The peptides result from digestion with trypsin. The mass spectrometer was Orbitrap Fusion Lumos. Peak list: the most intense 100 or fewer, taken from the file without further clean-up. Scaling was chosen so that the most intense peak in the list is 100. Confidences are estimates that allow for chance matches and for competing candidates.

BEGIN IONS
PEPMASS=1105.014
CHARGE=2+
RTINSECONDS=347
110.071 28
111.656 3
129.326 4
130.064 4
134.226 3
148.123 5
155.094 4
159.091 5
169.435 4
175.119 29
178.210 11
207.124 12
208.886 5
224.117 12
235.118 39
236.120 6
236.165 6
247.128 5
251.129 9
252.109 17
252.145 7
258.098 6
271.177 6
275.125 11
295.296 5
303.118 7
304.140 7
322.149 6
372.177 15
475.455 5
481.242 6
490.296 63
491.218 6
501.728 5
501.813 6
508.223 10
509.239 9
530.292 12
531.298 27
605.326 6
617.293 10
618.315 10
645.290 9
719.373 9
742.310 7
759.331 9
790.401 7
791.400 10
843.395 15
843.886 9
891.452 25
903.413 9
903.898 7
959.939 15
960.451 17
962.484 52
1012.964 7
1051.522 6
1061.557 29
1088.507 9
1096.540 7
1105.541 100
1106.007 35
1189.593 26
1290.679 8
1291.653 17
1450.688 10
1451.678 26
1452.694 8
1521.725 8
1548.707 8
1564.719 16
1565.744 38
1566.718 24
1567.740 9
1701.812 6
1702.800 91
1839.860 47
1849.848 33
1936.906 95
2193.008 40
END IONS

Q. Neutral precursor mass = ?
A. The neutral mass is 2208.013 Da, from (m/z − 1.00728) × 2.

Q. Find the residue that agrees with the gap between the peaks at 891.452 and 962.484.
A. Gap: 71.032 | Match: alanine (A) | Residue mass: 71.037

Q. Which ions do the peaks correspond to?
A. 175.119 [y1 +R], 490.296 [y4 +TTL], 605.326 [y5 +D], 719.373 [y6 +N], 790.401 [y7 +A], 891.452 [y8 +T], 962.484 [y9 +A], 1061.557 [y10 +V], 1189.593 [y11 +Q], 1290.679 [y12 +T], 1450.688 [y13 +C[+57.0215]], 1564.719 [y14 +N], 1701.812 [y15 +H], 508.223 [b4], 645.290 [b5 +H], 759.331 [b6 +N], 271.177 [y2-NH3], 959.939 [y17-NH3 2+], 742.310 [b6-NH3], 617.293 [a5], 304.140 [int SPH-H2O], 322.149 [int SPH], 372.177 [int PHH], 110.071 [imm(H)], 159.091 [imm(W)]

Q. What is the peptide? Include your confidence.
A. WSPHHNC[+57.0215]TQVATANDTTLR, very strong

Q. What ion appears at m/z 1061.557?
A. What appears at m/z 1061.557 is y10, namely the last 10 residues (VATANDTTLR), charge 1+.